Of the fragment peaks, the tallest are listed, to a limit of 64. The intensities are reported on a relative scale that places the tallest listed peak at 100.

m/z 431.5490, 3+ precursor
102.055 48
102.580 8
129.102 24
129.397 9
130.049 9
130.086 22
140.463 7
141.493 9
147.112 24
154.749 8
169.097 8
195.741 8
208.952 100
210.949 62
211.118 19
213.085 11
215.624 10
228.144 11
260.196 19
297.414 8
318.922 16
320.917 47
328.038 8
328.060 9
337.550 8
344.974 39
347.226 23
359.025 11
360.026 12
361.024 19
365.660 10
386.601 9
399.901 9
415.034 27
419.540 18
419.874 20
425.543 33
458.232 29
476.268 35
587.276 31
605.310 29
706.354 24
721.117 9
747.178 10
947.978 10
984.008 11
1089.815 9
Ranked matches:
#1 ARETETEESLK (99%)
Calculated mass: 1291.6256 Da
Precursor mass error: -0.3 ppm
Explained intensity: 40%
Bond coverage: 8 of 10
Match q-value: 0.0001
Protein match: guanylate kinase (Bma-guk-1, A0A7I4KJD2)
Organism: Brugia malayi
Order not shown by the fragments: A1-R2, E3-T4
Labelled peaks: 102.055 = E immonium, 129.102 = y1-H2O, 130.086 = y1-NH3, 147.112 = y1, 211.118 = b2-NH3, 228.144 = b2, 260.196 = y2, 347.226 = y3, 425.543 = p-H2O+++, 458.232 = b4, 476.268 = y4, 587.276 = b5, 605.310 = y5, 706.354 = y6

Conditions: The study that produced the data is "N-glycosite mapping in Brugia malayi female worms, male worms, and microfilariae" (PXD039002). The sample derives from Brugia malayi. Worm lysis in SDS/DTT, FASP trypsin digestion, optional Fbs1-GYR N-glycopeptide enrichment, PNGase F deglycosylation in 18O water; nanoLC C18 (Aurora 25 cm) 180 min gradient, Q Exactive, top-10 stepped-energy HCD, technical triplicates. Experimental condition: material: whole worms; time: adult male; treatment: PNGase F deglycosylation in 18O water; extract: total tryptic peptides (no enrichment). The protease here was trypsin. Data were collected on Q Exactive.